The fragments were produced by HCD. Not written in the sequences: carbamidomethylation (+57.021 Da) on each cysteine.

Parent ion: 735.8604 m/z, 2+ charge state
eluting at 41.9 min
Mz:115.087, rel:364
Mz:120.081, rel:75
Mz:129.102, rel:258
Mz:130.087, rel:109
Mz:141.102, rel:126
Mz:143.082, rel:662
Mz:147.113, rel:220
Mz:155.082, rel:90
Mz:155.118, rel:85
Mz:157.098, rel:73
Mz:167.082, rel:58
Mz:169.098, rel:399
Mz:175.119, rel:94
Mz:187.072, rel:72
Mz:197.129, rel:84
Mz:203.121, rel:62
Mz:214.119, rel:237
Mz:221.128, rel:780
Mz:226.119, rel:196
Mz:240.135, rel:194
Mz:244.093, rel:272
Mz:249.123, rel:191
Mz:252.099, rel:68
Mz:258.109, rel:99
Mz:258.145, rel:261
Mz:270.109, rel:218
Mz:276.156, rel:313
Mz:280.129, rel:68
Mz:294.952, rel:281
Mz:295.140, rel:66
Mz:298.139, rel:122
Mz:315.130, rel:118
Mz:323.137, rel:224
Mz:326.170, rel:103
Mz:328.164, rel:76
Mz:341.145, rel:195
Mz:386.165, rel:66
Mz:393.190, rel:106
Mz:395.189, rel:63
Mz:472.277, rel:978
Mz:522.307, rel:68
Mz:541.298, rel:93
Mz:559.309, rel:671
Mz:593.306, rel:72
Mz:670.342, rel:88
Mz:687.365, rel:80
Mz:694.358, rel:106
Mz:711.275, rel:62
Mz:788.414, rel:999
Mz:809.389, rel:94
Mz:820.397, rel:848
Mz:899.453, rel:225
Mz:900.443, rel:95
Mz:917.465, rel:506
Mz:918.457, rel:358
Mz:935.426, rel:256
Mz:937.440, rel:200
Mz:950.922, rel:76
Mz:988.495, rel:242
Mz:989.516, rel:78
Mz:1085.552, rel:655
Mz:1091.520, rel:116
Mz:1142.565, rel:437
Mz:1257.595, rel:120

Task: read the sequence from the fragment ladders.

Precursor: m/z 735.8604; charge: 2+; neutral mass: 1469.706 Da.

y ions: C-terminus first, starting mass water plus a proton (19.018):
y1 147.113: +128.095 = K
y2 276.156: +129.043 = E
y4 472.277: +196.121 = a gap that fits P + V (order open)
y5 559.309: +87.032 = S
y6 687.365: +128.056 = Q
y7 788.414: +101.049 = T
y8 917.465: +129.051 = E
y9 988.495: +71.030 = A
y10 1085.552: +97.057 = P
y11 1142.565: +57.013 = G
y12 1257.595: +115.030 = D
From the end of the y ladder to the whole peptide (MH+): 213.12 = a gap that fits G + R, or N + V (order open)

b ladder (N-terminus first), start = proton (1.007):
b2 143.082: +142.075 = tentatively A + A
b3 214.119: +71.037 = A
b5 386.165: +172.046 = a gap that fits D + G (order open)

These steps get as far as <gap 142.075>ADGPAETQS<gap 196.121>EK, leaving the gaps open.

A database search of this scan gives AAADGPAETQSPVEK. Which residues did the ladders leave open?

The gap of 142.075 is AA, calculated 142.074.
The gap of 196.121 is PV, calculated 196.121.
Calculated mass 1469.700 Da; observed 1469.706 Da.

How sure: very high
Labelled peaks: 788.414 y7; 472.277 y4; 559.309 y5; 143.082 b2; 1085.552 y10; 917.465 y8; 1142.565 y11; 169.098 internal-PA; 115.087 a2; 276.156 y2; 244.093 internal-ADG; 258.145 y2-H2O; 129.102 y1-H2O; 988.495 y9; 214.119 b3; 899.453 y8-H2O; 147.113 y1; 270.109 internal-DGP; 226.119 internal-GPA; 341.145 internal-ADGP; 141.102 internal-PA-CO; 298.139 internal-PAE; 1257.595 y12; 315.130 internal-AADG; 130.087 y1-NH3; 326.170 internal-PVE; 258.109 internal-AAD; 541.298 y5-H2O; 155.082 internal-GP; 670.342 y6-NH3; 197.129 internal-PV; 687.365 y6; 187.072 internal-AD; 280.129 internal-PAE-H2O; 386.165 b5